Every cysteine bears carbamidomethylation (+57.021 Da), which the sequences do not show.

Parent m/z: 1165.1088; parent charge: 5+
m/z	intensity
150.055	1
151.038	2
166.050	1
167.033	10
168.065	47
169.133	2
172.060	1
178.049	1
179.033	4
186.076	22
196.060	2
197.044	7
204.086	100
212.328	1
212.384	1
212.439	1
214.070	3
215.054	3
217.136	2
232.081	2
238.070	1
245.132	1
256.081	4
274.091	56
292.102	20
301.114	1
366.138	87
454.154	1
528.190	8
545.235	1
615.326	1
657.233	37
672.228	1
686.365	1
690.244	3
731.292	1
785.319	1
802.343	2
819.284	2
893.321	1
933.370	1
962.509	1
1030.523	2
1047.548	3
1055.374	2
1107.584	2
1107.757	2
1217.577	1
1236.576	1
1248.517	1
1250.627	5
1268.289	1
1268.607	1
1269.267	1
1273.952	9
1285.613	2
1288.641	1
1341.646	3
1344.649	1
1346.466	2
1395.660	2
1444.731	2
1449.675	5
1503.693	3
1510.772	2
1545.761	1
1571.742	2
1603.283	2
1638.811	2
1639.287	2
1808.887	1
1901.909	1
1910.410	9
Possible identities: {"IMNGEADAMSLDGGFVYIAGKCGLVPVLAENYN[Glycan:HexNAc4Hex5NeuAc2]K": 0.90}
Mods: an N-glycan of composition HexNAc4Hex5NeuAc2 on N33; Chemical formula: C243H386N46O111S3; Error: -1.0 ppm; Bond coverage: 7 of 33; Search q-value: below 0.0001
Ions assigned: 1047.548 is y9 | 245.132 is b2 | 545.235 is b5 | 731.292 is b7 | 802.343 is b8 | 933.370 is b9 | 1248.517 is b12 | 1285.613 is b25 2+ | 1030.523 is y9-NH3 | 785.319 is b8-NH3 | 217.136 is a2 | 168.065 is HexNAc-2H2O | 186.076 is HexNAc-H2O | 204.086 is HexNAc | 274.091 is NeuAc-H2O | 292.102 is NeuAc | 366.138 is HexHexNAc | 528.190 is Hex2HexNAc | 657.233 is HexHexNAcNeuAc | 1273.952 is Y1 3+ | 1341.646 is Y2 3+ | 1395.660 is Y3 3+ | 1449.675 is Y4 3+ | 1503.693 is Y5 3+ | 1808.887 is Y0 2+ | 1910.410 is Y1 2+ | 301.114 is int(NGE)

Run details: Enzymatic digestion was performed using trypsin. These are HCD spectra.